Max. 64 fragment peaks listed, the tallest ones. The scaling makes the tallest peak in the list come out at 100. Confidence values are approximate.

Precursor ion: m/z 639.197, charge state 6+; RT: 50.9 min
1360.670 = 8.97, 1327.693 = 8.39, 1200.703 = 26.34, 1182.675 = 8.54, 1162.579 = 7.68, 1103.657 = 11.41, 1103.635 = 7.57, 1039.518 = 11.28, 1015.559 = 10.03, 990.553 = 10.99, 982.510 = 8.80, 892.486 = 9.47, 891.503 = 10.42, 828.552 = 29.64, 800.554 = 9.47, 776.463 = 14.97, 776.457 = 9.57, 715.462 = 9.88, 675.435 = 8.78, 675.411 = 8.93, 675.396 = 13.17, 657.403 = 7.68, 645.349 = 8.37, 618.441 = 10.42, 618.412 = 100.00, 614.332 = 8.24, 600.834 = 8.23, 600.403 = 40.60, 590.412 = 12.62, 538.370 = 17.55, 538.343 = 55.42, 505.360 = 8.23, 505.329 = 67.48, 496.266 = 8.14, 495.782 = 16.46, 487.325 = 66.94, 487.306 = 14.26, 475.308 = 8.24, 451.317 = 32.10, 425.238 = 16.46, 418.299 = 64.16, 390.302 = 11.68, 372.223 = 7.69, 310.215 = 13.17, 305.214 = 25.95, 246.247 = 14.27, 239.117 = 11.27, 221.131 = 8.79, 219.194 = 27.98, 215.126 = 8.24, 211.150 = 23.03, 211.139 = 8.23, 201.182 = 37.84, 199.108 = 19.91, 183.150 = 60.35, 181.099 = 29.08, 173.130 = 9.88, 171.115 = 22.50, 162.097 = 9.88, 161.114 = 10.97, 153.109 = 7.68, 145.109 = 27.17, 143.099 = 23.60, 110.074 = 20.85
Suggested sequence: [+304.2054]-ISLPLPTFSSLNLRETNLESLPLVDTHSK[+304.2054]
Confidence: 0.90
Next best: none close
Chemical formula: C158[13C]14H285N43[15N]2O52; Calculated monoisotopic mass: 3829.1451 Da; Share of listed intensity explained: 57%; Bonds covered: 12 of 28; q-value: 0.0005; Protein match: Vimentin (Vim, P20152); Organism: Mus musculus
Peak annotations:
618.412  b3
505.329  b2
487.325  b2-H2O
418.299  b1
538.343  y2
600.403  b3-H2O
451.317  y1
828.552  b5
181.099  PT-H2O internal
1200.703  y8
305.214  cleaved tag
110.074  imm. H
199.108  PT internal
425.238  PLVD internal
495.782  y6++
310.215  PLV internal
590.412  a3
390.302  a1
990.553  y6
715.462  b4
776.457  y4
800.554  a5
675.411  y3
1182.675  y8-H2O
657.403  y3-H2O
1103.635  y7

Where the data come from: Sample from Mus musculus. Recorded for this sample: material: cultured fibroblast cells; time: 24 h treatment; medium: DMEM with 10% fetal bovine serum; mixed in run: normal NIH-3T3 and Ras-transformed NIH-3T3 cells treated with vehicle (DMSO), geldanamycin, PU-H71 or pochoxime A. Enzyme: trypsin. Recorded on TripleTOF 5600.